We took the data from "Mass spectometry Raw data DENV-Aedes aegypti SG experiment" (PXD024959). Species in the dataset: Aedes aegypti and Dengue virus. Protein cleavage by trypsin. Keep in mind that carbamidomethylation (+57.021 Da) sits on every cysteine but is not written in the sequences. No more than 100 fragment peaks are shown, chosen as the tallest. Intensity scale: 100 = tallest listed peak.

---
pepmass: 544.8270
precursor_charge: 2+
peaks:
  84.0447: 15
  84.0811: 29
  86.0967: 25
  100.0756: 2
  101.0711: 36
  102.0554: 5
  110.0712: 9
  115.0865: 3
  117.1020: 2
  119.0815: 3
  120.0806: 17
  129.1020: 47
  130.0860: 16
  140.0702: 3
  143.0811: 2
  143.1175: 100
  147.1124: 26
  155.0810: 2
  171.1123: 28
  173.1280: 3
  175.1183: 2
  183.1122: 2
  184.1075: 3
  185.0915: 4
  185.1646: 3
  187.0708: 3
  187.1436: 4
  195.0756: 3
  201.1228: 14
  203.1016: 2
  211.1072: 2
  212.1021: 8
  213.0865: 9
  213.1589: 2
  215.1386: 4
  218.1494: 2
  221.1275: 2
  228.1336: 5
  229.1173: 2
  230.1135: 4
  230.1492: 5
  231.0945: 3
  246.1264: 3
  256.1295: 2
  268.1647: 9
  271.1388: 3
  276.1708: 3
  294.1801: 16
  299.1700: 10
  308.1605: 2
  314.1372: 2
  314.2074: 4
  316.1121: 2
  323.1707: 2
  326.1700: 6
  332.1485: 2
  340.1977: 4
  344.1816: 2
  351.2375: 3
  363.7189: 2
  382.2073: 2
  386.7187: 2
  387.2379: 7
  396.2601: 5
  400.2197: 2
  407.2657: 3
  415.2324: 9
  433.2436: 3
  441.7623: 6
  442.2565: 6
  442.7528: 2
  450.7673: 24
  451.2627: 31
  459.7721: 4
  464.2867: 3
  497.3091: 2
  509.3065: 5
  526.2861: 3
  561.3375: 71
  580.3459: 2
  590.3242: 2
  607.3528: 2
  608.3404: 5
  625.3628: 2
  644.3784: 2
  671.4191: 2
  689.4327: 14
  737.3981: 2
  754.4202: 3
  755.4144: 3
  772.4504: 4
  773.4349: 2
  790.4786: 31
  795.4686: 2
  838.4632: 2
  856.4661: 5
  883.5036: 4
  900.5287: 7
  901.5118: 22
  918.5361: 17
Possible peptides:
  AVQTKPGLFK (confidence 0.50)
  AVQTKPGIFK (confidence 0.50)
The I/L forms fit the peaks equally well.
Peak annotations for the first candidate: 143.1175 -> a2, 561.3375 -> y5, 129.1020 -> y1-H2O, 101.0711 -> immonium Q, 451.2627 -> y8-NH3++, 790.4786 -> y7, 84.0811 -> immonium K-NH3, 171.1123 -> b2, 147.1124 -> y1, 86.0967 -> immonium L/I, 450.7673 -> y8-H2O++, 901.5118 -> y8-NH3, 918.5361 -> y8, 120.0806 -> immonium F, 294.1801 -> y2, 130.0860 -> y1-NH3, 84.0447 -> immonium Q-NH3, 689.4327 -> y6, 299.1700 -> b3, 415.2324 -> int PGLF, 268.1647 -> int PGL, 212.1021 -> int QT-H2O, 900.5287 -> y8-H2O, 608.3404 -> b6-NH3, 230.1492 -> int TK, 228.1336 -> int VQ, 396.2601 -> int KPGL, 509.3065 -> y9++, 230.1135 -> int QT, 459.7721 -> y8++, 464.2867 -> y4, 276.1708 -> y2-H2O, 407.2657 -> y3, 155.0810 -> int PG, 400.2197 -> b4, 607.3528 -> b6-H2O, 795.4686 -> b8, 382.2073 -> b4-H2O, 625.3628 -> b6